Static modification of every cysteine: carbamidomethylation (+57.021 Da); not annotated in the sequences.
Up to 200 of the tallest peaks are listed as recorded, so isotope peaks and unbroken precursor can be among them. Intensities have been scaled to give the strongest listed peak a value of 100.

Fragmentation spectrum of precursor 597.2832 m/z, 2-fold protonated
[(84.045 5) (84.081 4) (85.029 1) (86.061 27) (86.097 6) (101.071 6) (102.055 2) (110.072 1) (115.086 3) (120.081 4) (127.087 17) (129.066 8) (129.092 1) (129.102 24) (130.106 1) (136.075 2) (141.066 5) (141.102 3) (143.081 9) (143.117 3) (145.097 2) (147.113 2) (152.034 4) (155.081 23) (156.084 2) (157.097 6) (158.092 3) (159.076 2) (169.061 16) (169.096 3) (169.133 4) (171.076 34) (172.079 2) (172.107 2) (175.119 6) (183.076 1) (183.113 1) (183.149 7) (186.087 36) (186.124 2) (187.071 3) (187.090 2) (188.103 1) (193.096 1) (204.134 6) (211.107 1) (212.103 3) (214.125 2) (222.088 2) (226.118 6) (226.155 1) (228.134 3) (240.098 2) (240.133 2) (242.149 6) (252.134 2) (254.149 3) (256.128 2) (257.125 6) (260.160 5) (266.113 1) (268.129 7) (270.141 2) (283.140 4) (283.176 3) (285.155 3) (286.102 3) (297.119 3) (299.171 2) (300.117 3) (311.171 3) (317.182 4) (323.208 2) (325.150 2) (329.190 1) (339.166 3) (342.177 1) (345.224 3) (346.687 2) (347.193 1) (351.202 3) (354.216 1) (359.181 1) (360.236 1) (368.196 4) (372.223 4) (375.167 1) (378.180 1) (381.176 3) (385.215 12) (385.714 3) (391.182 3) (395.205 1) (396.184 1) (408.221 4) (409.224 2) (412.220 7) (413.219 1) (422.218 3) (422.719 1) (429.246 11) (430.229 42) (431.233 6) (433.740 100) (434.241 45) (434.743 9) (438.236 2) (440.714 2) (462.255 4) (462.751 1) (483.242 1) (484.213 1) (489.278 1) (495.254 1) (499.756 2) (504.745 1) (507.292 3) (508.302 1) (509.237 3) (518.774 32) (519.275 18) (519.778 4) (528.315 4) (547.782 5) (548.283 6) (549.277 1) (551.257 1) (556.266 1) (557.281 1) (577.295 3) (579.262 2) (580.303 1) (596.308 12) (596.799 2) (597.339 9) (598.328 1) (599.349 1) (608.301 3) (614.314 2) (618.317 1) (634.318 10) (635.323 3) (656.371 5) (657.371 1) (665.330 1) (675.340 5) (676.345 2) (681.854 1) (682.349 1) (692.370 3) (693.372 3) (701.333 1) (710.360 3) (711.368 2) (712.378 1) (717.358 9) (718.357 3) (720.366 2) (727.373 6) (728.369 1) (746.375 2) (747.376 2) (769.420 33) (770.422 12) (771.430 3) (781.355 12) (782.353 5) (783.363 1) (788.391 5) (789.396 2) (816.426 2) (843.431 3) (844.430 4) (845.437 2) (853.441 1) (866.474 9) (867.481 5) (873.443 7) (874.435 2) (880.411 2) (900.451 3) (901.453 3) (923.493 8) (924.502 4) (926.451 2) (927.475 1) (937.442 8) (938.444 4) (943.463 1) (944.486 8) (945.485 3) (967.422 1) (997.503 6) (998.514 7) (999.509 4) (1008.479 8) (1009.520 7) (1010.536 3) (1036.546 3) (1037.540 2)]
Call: GQAGVM[+15.9949]GFP[+15.9949]GP[+15.9949]K, 75%
Measured neutral mass: 1192.552 Da
Labelled peaks:
m/z 84.045: Q-NH3 immonium
m/z 84.081: K-NH3 immonium
m/z 101.071: Q immonium
m/z 120.081: F immonium
m/z 129.102: y1-H2O
m/z 130.106: y1-H2O 13C
m/z 147.113: y1
m/z 158.092: a2
m/z 169.061: b2-NH3
m/z 186.087: b2
m/z 187.090: b2 13C
m/z 228.134: internal AGV
m/z 240.098: b3-NH3
m/z 242.149: y2-H2O
m/z 257.125: b3
m/z 260.160: y2
m/z 297.119: b4-NH3
m/z 299.171: y3-H2O
m/z 317.182: y3
m/z 359.181: y7-CH4SO(2+)
m/z 375.167: internal AGVM[+15.9949]
m/z 391.182: y7(2+)
m/z 395.205: b5-H2O
m/z 396.184: b5-NH3
m/z 412.220: y4-H2O
m/z 413.219: y4-H2O 13C
m/z 430.229: y4
m/z 431.233: y4 13C
m/z 440.714: y8(2+)
m/z 504.745: y10(2+)
m/z 577.295: y5
m/z 634.318: y6
m/z 635.323: y6 13C
m/z 717.358: y7-CH4SO
m/z 718.357: y7-CH4SO 13C
m/z 781.355: y7
m/z 782.353: y7 13C
m/z 783.363: y7 13C2
m/z 816.426: y8-CH4SO
m/z 873.443: y9-CH4SO
m/z 937.442: y9
m/z 938.444: y9 13C
m/z 944.486: y10-CH4SO
m/z 945.485: y10-CH4SO 13C
m/z 1008.479: y10

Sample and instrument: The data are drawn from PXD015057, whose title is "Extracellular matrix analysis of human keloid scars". Source species: Homo sapiens. The sample: material: dermis (de-epithelialized skin); extract: 4 M guanidine hydrochloride (integral ECM fraction). Digestion of the proteins employed trypsin. Spectrometer: Q Exactive.